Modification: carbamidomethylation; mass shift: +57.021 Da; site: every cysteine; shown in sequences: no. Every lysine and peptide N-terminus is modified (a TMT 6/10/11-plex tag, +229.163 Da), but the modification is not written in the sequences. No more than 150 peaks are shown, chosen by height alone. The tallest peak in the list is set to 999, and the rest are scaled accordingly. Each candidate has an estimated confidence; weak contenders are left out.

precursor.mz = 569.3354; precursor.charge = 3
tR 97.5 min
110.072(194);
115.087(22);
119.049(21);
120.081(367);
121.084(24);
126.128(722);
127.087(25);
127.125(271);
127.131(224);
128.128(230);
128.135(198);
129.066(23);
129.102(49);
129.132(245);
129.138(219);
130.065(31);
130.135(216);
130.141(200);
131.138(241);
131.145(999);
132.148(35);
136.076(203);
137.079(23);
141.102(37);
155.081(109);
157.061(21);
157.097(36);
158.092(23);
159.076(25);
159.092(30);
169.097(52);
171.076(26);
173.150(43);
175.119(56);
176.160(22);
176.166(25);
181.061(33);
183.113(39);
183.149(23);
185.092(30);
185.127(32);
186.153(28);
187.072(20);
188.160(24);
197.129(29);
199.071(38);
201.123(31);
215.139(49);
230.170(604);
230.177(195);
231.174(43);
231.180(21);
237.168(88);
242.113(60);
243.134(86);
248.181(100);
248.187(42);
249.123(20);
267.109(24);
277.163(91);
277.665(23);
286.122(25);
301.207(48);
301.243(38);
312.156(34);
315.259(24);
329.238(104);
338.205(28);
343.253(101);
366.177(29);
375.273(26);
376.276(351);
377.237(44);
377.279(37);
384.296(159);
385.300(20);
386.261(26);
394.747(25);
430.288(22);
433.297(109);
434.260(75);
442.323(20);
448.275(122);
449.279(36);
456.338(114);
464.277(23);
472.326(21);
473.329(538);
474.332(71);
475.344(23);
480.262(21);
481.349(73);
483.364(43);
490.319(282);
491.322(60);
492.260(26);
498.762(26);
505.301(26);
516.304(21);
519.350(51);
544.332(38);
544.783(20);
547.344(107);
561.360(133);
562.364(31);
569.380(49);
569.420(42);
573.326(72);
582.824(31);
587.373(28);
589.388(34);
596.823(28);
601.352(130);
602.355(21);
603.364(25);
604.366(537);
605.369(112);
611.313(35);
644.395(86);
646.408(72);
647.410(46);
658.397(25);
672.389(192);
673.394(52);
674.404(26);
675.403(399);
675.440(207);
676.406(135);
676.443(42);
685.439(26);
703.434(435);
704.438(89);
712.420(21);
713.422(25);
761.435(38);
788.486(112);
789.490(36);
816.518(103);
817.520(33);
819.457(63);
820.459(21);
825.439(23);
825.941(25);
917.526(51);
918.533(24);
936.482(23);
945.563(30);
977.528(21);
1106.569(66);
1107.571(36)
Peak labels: 120.08 imm. F | 121.08 imm. F 13C | 126.13 tag reporter | 127.13 tag reporter | 127.13 tag reporter | 128.13 tag reporter | 128.14 tag reporter | 129.13 tag reporter | 129.14 tag reporter | 130.14 tag reporter | 130.14 tag reporter | 131.14 tag reporter | 131.15 tag reporter | 132.15 tag reporter 13C | 230.17 cleaved tag | 231.17 cleaved tag 13C | 237.17 y2 2+ | 376.28 y1 | 377.24 b1 | 377.28 y1 13C | 434.26 b2 | 473.33 y2 | 474.33 y2 13C | 519.35 a3 | 547.34 b3 | 587.37 y3 | 604.37 b4 | 605.37 b4 13C | 675.44 a5 | 676.44 a5 13C | 703.43 b5 | 704.44 b5 13C | 761.44 y5 | 816.52 b6 | 817.52 b6 13C | 945.56 b7
Best match: FGLGVLESSNPK
Conf.: 0.99
Next best: none
PTMs: only the fixed ones
Chemical formula: C72[13C]8H130N16[15N]2O22
Calculated monoisotopic mass: 1704.9816 Da
Error: +1.6 ppm
Matched intensity: 56%
Bond coverage: 10 of 11
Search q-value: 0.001
Source protein: Kinase suppressor of Ras 1 (KSR1, Q8IVT5)
Location: 911-922
Precursor neutral mass: 1704.984 Da
Residues whose order the peaks leave open: none

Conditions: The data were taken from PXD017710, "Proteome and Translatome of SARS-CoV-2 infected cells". The biological source of the sample is Homo sapiens. Conditions of this sample: run type: fraction series; material: cells; fraction: 6. Proteolysis was carried out with trypsin. Instrument = Q Exactive HF; fragmentation = HCD.